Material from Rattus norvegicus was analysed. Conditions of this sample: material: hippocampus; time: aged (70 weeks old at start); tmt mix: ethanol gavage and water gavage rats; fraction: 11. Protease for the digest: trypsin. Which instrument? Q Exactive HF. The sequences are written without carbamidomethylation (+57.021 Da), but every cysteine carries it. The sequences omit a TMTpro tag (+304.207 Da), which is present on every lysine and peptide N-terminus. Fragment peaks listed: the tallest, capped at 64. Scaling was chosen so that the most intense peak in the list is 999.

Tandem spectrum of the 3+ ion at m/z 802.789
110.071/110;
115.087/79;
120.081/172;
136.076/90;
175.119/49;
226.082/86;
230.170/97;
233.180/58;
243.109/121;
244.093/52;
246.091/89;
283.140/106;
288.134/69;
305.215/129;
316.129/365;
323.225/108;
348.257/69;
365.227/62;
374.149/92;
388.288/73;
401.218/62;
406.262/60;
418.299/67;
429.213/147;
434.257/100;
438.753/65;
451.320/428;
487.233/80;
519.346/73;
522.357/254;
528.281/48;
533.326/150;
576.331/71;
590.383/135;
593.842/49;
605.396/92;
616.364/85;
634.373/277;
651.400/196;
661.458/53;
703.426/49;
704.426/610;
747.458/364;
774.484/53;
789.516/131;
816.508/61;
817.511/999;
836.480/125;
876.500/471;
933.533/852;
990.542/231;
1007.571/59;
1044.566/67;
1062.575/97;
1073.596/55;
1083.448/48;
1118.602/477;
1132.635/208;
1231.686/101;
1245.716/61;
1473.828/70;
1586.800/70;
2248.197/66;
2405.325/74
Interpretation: TLANLPW[Dioxidation]IVEPGQEAK
Assignment confidence: 0.90
Modifications: dioxidation on W7
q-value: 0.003
Protein match: Ankyrin repeat and sterile alpha motif domain-containing protein 1B (Anks1b, P0C6S7)
Position in protein: 1233-1248
Species: Rattus norvegicus
Neutral mass: 2405.345 Da
Fragment assignments:
451.320 y1
522.357 y2
651.400 y3
836.480 y5
933.533 y6
1062.575 y7
406.262 b1
519.346 b2
590.383 b3
704.426 b4
817.511 b5
1132.635 b7
1245.716 b8
1473.828 b10
634.373 y3-NH3
1044.566 y7-H2O
789.516 a5
283.140 internal-PGQ
288.134 internal-PW[Dioxidation]-CO
316.129 internal-PW[Dioxidation]
429.213 internal-LPW[Dioxidation]
528.281 internal-PW[Dioxidation]IV
305.215 intact tag